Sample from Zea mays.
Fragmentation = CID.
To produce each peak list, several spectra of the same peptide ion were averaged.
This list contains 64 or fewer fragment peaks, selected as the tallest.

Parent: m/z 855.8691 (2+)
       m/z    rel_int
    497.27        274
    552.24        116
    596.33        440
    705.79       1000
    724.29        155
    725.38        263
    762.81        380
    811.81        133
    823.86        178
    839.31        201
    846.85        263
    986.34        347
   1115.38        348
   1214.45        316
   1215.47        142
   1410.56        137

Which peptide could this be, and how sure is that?
VSNPVVEM[+15.9949]DGDEM[+15.9949]TR, confident

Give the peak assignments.
497.27 -> b5, 552.24 -> y4, 596.33 -> b6, 705.79 -> y12^2, 724.29 -> y6, 725.38 -> b7, 762.81 -> y13^2, 823.86 -> precursor-CH4SO^2, 839.31 -> y7, 846.85 -> precursor-H2O^2, 986.34 -> y8, 1115.38 -> y9, 1214.45 -> y10, 1215.47 -> y10 iso1, 1410.56 -> y12